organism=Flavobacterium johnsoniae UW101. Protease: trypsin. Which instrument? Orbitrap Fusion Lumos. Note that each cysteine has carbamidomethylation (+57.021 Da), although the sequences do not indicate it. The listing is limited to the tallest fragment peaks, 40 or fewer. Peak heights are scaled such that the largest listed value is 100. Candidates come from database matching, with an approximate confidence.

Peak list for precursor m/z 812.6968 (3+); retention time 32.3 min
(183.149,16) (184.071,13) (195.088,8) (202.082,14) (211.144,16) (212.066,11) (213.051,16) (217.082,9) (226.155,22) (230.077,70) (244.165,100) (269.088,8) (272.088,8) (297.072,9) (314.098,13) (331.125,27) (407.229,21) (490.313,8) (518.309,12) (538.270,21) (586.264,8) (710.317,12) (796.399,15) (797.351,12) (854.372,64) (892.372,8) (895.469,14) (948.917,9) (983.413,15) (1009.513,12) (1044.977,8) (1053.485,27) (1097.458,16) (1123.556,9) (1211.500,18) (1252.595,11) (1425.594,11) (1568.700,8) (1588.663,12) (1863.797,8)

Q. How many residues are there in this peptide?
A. A total of 22 residues.

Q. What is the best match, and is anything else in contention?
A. NDTPIIGHYDVNNEGSGDMYPK
P(correct): 99%
Alternative assignments: -

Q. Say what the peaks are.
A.
m/z 183.15: internal PI-CO
m/z 195.09: internal GH
m/z 202.08: a2
m/z 211.14: internal PI
m/z 212.07: b2-H2O
m/z 213.05: b2-NH3
m/z 217.08: internal DT
m/z 226.16: y2-H2O
m/z 230.08: b2
m/z 244.17: y2
m/z 314.10: b3-NH3
m/z 331.13: b3
m/z 407.23: y3
m/z 518.31: internal PIIGH
m/z 538.27: y4
m/z 710.32: y6
m/z 797.35: y7
m/z 854.37: y8
m/z 983.41: y9
m/z 1044.98: y19-NH3²⁺
m/z 1053.49: y19²⁺
m/z 1097.46: y10
m/z 1211.50: y11
m/z 1425.59: y13
m/z 1588.66: y14

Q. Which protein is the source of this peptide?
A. Peptidase family M1, membrane alanine aminopeptidase (Fjoh_2867, A5FFZ0), residues 395 to 416.